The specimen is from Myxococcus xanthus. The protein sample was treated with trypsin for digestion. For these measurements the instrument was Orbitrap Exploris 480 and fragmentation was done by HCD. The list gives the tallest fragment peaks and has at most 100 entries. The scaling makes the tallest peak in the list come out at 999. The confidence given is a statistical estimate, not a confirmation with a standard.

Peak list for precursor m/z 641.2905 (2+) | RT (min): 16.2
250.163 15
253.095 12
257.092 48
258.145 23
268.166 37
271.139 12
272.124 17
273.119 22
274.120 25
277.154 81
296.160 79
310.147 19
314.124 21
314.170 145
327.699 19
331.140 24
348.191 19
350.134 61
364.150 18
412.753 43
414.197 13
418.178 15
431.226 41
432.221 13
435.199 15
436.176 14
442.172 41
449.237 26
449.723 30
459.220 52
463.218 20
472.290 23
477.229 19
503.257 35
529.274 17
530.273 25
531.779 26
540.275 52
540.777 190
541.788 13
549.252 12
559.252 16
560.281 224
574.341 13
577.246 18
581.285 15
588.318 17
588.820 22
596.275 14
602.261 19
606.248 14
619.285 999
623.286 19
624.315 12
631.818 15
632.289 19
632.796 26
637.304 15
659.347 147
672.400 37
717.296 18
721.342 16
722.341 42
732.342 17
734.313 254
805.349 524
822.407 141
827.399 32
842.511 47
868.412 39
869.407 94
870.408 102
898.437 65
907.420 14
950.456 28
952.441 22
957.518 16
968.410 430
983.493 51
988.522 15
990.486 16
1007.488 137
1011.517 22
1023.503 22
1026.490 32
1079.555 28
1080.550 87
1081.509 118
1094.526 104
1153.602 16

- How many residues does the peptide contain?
  Residue count: 11.

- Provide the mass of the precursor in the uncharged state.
  Result 1280.566 Da; calc: (m/z − 1.00728) × 2.

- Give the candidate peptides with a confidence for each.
  EALYADPSMER
Probability correct: 0.99

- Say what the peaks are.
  {"619.285": "y5", "805.349": "y7", "968.410": "y8", "734.313": "y6", "314.170": "b3", "277.154": "int(LY)", "296.160": "b3-H2O", "350.134": "int(YAD)", "459.220": "b4-H2O", "632.796": "precursor-H2O 2+ isotope", "449.237": "a4", "463.218": "int(LYAD)", "477.229": "b4", "602.261": "y5-NH3", "632.289": "precursor-H2O 2+", "348.191": "int(ALY)", "310.147": "y5 2+", "435.199": "y3", "418.178": "y3-NH3"}

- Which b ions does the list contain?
  b3 and b4.